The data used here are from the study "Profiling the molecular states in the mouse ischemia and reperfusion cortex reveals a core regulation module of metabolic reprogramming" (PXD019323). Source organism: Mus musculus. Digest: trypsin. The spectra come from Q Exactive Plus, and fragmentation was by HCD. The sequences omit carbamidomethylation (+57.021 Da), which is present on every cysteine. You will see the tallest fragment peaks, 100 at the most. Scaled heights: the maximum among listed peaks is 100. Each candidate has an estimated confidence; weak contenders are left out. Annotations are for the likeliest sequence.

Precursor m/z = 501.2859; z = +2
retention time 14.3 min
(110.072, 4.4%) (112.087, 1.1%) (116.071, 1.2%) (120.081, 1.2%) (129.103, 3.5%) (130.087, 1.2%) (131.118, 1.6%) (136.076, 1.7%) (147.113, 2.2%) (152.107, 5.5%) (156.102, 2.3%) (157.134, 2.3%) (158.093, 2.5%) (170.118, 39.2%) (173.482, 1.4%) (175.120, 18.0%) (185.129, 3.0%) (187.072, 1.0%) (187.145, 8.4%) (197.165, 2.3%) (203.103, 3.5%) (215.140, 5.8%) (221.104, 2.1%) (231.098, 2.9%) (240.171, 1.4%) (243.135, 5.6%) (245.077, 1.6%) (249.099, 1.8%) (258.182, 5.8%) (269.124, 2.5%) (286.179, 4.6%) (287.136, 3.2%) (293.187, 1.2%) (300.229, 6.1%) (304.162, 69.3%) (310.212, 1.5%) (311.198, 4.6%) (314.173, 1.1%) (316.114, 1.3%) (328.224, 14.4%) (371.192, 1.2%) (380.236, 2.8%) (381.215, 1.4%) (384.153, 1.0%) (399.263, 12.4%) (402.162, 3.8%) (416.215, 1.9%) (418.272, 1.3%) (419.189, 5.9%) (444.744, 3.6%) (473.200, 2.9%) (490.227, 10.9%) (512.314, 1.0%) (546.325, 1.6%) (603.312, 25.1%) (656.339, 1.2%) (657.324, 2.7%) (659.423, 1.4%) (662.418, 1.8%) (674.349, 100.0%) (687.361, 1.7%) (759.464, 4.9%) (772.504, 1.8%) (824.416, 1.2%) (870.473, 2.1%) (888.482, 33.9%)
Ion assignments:
- immonium R-NH3, 112.087
- AL-CO internal, 157.134
- y1-NH3+, 158.093
- y1+, 175.120
- AL internal, 185.129
- AD internal, 187.072
- DE internal, 245.077
- K(+86.04)A-CO internal, 258.182
- K(+86.04)A internal, 286.179
- y2-NH3+, 287.136
- a2+, 300.229
- y2+, 304.162
- b2-H2O+, 310.212
- b2-NH3+, 311.198
- ADE internal, 316.114
- b2+, 328.224
- ALAD internal, 371.192
- b3+, 399.263
- y3-NH3+, 402.162
- y3+, 419.189
- y7++, 444.744
- y4-NH3+, 473.200
- y4+, 490.227
- y5+, 603.312
- y6-H2O+, 656.339
- y6-NH3+, 657.324
- y6+, 674.349
- y7-H2O+, 870.473
- y7+, 888.482
Likeliest peptide: IK(+86.04)ALADER, 90%
PTMs: hydroxyisobutyrylation on K2 | Molecular formula: C43H76N12O15 | Mass error: +1.9 ppm | Backbone bonds with an ion: 7 of 7 | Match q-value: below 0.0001 | Order not shown by the fragments: none